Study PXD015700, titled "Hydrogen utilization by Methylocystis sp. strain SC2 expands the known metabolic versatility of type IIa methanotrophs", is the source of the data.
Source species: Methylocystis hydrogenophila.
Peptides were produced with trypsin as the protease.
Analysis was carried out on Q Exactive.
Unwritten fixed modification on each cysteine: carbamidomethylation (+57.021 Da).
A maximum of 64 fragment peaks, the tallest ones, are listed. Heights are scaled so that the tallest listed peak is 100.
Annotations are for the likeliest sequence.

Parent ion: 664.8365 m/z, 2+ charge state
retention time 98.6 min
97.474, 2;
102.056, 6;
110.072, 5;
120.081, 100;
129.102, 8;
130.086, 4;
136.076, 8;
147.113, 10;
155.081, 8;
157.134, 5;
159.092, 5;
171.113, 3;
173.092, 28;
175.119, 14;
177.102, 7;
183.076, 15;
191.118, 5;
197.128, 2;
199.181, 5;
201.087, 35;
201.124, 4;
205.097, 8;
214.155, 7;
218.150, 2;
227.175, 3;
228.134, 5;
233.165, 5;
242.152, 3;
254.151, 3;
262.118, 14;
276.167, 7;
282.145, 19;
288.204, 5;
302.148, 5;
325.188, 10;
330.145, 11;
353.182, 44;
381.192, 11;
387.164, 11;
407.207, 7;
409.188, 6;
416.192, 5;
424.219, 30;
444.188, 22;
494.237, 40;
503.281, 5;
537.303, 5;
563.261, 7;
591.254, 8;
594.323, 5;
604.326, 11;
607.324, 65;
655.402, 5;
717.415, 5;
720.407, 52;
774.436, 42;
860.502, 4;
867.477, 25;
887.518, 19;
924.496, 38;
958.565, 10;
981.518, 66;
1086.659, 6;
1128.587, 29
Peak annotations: 102.056 is a1 | 120.081 is imm F | 173.092 is a2 | 175.119 is y1 | 177.102 is internal FG-CO | 183.076 is b2-H2O | 199.181 is internal IL-CO | 201.087 is b2 | 201.124 is internal LS | 205.097 is internal FG | 227.175 is internal IL | 262.118 is internal FGG | 276.167 is y2 | 330.145 is b3-H2O | 387.164 is b4-H2O | 407.207 is y3 | 409.188 is internal FGGF | 444.188 is b5-H2O | 494.237 is y4 | 591.254 is b6-H2O | 607.324 is y5 | 720.407 is y6 | 867.477 is y7 | 924.496 is y8 | 981.518 is y9 | 1128.587 is y10
Putative peptide: EAFGGFILSMTR [99%]
Formula: C60H93N15O17S
Calculated mass: 1327.6595 Da
Precursor error: -0.8 ppm
Share of listed intensity explained: 64%
Backbone bonds with an ion: 10 of 11
Source protein: Phosphoenolpyruvate carboxylase (ppc, A0A3G8M6Q0)
Location: 485-496
Order taken from the database: E1-A2